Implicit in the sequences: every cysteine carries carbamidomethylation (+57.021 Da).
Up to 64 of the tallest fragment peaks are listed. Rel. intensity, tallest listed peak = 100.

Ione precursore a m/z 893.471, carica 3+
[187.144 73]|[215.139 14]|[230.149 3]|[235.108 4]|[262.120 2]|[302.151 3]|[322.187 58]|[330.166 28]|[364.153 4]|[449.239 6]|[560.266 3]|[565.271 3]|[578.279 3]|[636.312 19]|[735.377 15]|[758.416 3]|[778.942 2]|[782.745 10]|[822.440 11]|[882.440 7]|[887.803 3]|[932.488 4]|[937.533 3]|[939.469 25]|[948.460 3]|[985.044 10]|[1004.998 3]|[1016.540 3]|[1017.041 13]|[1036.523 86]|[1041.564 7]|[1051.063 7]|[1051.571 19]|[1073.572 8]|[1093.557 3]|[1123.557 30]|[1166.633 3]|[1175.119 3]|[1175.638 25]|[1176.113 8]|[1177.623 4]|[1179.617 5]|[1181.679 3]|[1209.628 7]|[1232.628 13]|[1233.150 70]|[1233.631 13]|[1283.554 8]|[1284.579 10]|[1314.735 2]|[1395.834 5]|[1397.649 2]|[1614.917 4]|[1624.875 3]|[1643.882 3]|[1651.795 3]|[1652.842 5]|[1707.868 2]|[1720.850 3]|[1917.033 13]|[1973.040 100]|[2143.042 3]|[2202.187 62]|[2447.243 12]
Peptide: TIDFTKPRPLLLCSPGFVAQDFR
Conf.: probable
Mods: only the fixed ones
Molecular formula: C123H192N32O33S
Source protein: Protein DOM34 homolog (SMACR_09218, A0A8S8ZEQ6)
Position in protein: 201-223
Taxon: Sordaria macrospora
Precursor neutral mass: 2677.391 Da
Residues whose order the peaks leave open: T1-I2, P7-L12, Q20-D21, F22-R23
Fragment matches:
322.187  y2
565.271  y4
636.312  y5
735.377  y6
882.440  y7
939.469  y8
1036.523  y9
1123.557  y10
1973.040  y17
1051.063  y18++
2202.187  y19
1175.119  y20++
1232.628  y21++
215.139  b2
330.166  b3
578.279  b5
1395.834  b12
1166.633  y20-NH3++
2447.243  y21-NH3
560.266  b5-H2O
1624.875  b14-H2O
187.144  a2
887.803  prec-NH3+++
230.149  TK internal
302.151  PGF internal
364.153  DFT internal

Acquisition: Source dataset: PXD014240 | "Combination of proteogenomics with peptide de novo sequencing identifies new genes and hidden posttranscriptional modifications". The specimen is from Sordaria macrospora. Conditions of this sample: strain: R19027 (wild type); genotype: wild type; genome: PRJNA391581; material: mycelium; time: 7 days; medium: BMM liquid medium; method: trypsin digestion, pH 8. Peptides were produced with trypsin as the protease.